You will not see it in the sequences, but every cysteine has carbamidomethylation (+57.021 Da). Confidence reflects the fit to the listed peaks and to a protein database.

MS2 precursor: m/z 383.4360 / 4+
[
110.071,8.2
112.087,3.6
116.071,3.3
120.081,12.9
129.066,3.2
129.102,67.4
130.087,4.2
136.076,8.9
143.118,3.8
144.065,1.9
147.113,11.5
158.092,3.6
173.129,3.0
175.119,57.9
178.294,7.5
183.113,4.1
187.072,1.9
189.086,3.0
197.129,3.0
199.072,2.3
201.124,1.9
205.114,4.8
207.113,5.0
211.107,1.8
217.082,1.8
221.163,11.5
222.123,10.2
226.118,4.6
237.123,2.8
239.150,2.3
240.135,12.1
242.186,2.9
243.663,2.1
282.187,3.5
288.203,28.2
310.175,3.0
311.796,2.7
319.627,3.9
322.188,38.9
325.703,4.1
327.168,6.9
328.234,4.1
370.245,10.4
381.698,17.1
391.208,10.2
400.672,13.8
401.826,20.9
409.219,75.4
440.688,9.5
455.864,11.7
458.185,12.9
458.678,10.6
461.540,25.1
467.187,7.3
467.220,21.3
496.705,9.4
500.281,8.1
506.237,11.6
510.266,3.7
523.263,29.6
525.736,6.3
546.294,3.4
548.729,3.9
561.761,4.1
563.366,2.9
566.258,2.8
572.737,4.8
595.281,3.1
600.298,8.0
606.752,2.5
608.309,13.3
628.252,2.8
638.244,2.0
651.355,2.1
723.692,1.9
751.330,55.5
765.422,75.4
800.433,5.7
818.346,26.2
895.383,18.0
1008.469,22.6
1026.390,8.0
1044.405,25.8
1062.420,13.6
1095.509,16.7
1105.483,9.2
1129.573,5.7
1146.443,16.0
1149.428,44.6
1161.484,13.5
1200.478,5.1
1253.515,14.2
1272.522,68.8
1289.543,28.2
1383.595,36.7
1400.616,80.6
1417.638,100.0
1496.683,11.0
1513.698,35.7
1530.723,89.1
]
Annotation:
y1 +R: 175.12
y2 +F: 322.19
y3 +S: 409.22
y3++: 205.11
y4 +N: 523.26
y5 +K: 651.36
y6 +E(+37.95): 818.35
y7++ +D: 467.19
y7+++: 311.80
y8 +E: 1062.42
y9 +V: 1161.48
y10 +Q: 1289.54
y11 +K: 1417.64
b2 +LK: 242.19
b3 +Q: 370.25
b7++: 440.69
b8 +K: 1008.47
b9++ +N: 561.76
y1-NH3: 158.09
y3-H2O: 391.21
y4-NH3: 506.24
y6-H2O++: 400.67
y7-H2O++: 458.19
y7-NH3++: 458.68
y8-H2O: 1044.41
y9-NH3++: 572.74
y10-NH3: 1272.52
y11-NH3: 1400.62
b9-NH3: 1105.48
parent: 1530.72
imm(R-NH3): 112.09
imm(F): 120.08
ID: LKQVEDEKNSFR with a calcium ion in place of two protons (+37.947 Da) (unlocalised)
Assignment confidence: 90%
Protein: Myosin-9 (MYH9, P35579) | Residues: 1331-1342 | Species: Homo sapiens | Measured neutral mass: 1529.715 Da

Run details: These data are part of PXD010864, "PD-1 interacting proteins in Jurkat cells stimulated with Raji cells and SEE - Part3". The sample derives from Homo sapiens. Experimental condition: strain: Jurkat T cells with Raji B cells; material: cell lysate; extract: Strep-Tactin affinity purification of PD-1 complexes. The digesting enzyme was trypsin. MS instrument: Orbitrap Fusion Lumos. Fragment m/z values are singly charged equivalents where a charge could be assigned, and as recorded otherwise.